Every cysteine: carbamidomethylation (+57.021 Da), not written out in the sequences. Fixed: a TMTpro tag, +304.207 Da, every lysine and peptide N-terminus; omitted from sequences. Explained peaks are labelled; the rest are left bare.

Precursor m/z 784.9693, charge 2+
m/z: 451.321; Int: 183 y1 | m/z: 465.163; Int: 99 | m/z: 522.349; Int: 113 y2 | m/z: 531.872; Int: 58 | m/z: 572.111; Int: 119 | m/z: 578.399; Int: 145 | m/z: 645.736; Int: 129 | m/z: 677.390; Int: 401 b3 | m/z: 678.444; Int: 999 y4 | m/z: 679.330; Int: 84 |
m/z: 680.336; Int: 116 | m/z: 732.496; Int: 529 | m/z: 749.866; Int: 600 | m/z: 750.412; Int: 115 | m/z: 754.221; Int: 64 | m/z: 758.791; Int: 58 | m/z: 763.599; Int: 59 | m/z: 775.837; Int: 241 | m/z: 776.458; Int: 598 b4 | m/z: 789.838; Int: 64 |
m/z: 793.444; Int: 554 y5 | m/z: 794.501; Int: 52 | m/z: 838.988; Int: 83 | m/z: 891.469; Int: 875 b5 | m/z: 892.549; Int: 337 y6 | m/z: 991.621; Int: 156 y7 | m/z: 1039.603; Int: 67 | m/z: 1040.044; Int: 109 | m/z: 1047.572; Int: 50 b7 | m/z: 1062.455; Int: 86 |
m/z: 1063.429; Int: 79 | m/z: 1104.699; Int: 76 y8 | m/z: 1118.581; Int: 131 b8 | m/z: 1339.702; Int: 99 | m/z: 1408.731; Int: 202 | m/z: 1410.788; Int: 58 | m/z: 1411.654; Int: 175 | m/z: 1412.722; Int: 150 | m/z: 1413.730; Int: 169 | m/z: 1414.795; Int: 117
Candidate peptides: {"CIVVN(deam)GVAK": "very strong"}
Elemental formula: C57[13C]14H123N13[15N]4O19S
Theoretical neutral mass: 1567.9253 Da
Error: -0.8 ppm
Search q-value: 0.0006
Observed mass: 1567.924 Da

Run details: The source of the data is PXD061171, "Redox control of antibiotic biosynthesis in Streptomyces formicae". Organism of origin: Streptomyces formicae. Sample details: material: whole-cell biomass; medium: SFM agar; time: 5 days growth. Digestion of the proteins employed trypsin. Measured on Orbitrap Eclipse (CID).